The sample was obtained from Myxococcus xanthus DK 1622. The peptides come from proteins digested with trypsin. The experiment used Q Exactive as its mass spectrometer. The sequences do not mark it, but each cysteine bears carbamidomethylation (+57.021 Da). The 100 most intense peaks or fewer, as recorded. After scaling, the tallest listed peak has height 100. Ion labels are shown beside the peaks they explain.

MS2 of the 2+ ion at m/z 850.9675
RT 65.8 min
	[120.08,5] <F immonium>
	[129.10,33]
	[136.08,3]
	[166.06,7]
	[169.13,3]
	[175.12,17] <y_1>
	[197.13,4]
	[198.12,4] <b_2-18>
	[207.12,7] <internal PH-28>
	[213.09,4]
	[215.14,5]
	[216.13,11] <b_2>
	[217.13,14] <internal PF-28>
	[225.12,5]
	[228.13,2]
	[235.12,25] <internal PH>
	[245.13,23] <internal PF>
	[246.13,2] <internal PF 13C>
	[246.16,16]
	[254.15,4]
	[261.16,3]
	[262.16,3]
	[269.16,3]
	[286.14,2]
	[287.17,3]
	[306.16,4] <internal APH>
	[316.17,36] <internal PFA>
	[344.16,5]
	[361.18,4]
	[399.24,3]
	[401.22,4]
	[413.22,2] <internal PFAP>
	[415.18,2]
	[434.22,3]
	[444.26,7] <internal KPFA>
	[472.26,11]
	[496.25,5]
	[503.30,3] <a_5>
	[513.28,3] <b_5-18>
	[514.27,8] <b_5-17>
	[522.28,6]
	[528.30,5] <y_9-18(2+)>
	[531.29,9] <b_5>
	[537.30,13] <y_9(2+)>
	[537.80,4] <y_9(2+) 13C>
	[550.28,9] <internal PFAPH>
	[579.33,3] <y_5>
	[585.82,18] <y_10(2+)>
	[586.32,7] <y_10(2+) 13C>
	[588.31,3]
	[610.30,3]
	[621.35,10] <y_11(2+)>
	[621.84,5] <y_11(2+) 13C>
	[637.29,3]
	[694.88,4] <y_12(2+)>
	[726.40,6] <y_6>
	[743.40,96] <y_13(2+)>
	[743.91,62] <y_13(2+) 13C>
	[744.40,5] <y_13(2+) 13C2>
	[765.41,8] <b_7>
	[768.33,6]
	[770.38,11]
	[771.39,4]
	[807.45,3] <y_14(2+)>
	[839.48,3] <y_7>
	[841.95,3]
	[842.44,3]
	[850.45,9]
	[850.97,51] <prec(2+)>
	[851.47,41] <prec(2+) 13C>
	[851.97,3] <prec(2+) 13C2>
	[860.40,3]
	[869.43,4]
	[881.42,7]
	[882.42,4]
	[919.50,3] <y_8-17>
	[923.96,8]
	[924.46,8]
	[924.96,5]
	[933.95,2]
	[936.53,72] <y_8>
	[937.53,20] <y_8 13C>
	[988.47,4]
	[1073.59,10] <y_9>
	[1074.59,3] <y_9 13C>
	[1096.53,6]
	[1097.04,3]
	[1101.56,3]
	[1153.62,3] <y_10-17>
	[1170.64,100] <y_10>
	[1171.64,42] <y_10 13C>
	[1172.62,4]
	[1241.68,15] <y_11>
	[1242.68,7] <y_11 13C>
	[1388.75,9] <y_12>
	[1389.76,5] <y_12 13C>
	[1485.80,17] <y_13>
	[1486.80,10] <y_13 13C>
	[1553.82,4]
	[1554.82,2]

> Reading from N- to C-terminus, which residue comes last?
R (arginine).

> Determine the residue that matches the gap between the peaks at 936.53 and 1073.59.
A gap of 137.06 fits histidine (H), residue mass 137.06.

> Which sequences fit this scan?
- SKPFAPHPLFSGFIR [0.99]

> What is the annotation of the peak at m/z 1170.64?
The ion y_10 accounts for m/z 1170.64: the last 10 residues (PHPLFSGFIR), charge 1+.

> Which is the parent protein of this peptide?
CTP synthase (pyrG, Q1DDB7), residues 515 to 529.

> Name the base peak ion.
mz=1170.64; ion=y_10; description=the last 10 residues (PHPLFSGFIR), charge 1+